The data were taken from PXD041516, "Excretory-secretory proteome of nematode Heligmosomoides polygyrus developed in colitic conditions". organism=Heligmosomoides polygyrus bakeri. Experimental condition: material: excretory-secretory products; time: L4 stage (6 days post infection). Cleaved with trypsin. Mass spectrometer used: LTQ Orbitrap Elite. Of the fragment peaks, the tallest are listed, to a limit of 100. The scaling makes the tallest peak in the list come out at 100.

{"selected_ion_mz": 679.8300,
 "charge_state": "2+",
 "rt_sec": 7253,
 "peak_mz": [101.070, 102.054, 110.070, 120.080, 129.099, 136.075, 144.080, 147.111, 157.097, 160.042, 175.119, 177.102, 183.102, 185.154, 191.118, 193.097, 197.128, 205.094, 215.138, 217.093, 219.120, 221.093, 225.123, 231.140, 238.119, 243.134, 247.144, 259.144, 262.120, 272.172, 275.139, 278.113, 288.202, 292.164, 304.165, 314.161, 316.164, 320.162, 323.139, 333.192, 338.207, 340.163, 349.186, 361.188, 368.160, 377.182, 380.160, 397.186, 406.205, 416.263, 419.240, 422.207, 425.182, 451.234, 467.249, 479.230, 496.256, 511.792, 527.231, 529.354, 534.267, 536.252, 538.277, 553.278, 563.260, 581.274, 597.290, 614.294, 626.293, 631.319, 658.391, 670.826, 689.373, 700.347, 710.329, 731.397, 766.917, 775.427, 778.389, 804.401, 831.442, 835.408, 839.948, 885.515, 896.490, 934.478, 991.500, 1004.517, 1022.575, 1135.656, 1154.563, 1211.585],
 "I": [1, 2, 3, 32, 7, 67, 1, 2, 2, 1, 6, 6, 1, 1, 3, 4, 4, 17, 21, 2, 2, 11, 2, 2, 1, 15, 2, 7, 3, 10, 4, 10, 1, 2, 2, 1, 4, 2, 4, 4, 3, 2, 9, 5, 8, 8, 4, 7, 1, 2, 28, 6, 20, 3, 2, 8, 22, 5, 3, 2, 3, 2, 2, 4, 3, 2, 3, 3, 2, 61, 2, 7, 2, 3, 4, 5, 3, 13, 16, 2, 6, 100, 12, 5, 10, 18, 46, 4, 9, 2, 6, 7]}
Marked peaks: 175.12 (y1+) | 272.17 (y2+) | 419.24 (y3+) | 534.27 (y4+) | 631.32 (y5+) | 778.39 (y6+) | 835.41 (y7+) | 934.48 (y8+) | 991.50 (y9+) | 496.26 (y9++) | 1154.56 (y10+) | 1211.59 (y11+) | 368.16 (b3+) | 425.18 (b4+) | 581.27 (b6+) | 614.29 (y5-NH3+) | 597.29 (y11-H2O++) | 563.26 (b6-H2O+) | 710.33 (b7-H2O+) | 177.10 (a2+) | 340.16 (a3+) | 397.19 (a4+) | 553.28 (a6+) | 670.83 (parent-H2O++) | 157.10 (GV internal) | 193.10 (GY-CO internal) | 221.09 (GY internal) | 278.11 (GYG internal) | 304.17 (VGF internal) | 320.16 (YGV internal) | 361.19 (GVGF internal) | 377.18 (GYGV internal) | 120.08 (immonium F) | 136.08 (immonium Y)
Putative peptide: FGYGVGFPDFPR
Reliability: 99%
Mass error: -0.1 ppm | Share of listed intensity explained: 68% | Bond coverage: 11 of 11 | Protein: C1q domain-containing protein (HPBE_LOCUS13512, A0A183FY25) | Species: Heligmosomoides polygyrus | Precursor neutral mass: 1357.645 Da | Cleavage: one end was not made by the enzyme | Stretches of unproven order: none